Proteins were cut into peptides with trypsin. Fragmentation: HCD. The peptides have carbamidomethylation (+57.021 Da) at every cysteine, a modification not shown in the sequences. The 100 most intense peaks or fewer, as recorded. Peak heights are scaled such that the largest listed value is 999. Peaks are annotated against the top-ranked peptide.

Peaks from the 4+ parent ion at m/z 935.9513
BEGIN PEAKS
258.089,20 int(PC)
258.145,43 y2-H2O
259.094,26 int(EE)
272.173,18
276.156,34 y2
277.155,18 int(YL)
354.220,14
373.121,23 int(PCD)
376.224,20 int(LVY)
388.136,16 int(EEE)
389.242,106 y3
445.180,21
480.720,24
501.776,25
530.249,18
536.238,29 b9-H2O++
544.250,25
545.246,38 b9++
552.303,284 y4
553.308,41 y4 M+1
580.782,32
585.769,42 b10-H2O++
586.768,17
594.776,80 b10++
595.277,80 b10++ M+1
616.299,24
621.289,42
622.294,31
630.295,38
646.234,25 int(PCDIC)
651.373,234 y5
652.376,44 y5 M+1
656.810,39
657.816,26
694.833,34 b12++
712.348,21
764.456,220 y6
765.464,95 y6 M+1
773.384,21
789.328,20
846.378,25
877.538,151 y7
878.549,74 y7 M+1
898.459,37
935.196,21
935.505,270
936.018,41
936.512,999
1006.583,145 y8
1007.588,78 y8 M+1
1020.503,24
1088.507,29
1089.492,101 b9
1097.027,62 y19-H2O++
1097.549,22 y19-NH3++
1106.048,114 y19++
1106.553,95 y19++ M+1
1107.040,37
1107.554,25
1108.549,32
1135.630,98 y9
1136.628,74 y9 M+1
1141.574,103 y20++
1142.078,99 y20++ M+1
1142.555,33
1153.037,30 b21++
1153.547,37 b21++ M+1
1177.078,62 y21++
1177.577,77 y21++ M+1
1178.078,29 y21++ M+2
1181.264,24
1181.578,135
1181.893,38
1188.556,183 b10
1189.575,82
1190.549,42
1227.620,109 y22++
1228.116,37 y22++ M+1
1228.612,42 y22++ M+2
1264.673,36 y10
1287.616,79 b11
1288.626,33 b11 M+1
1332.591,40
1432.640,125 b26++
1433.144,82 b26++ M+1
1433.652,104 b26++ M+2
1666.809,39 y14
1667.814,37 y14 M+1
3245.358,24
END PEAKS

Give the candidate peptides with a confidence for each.
SLPCDICKDVVTAAGDMLKDN(+0.98)ATEEEILVYLEK
Estimated probability: 99%

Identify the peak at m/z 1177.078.
mz=1177.078; ion=y21++; description=the last 21 residues (AAGDMLKDNATEEEILVYLEK), charge 2+

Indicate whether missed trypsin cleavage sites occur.
Cleavage did not occur after K8 and K19; the total is 2.

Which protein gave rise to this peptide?
Prosaposin (PSAP, P07602), residues 60 to 92.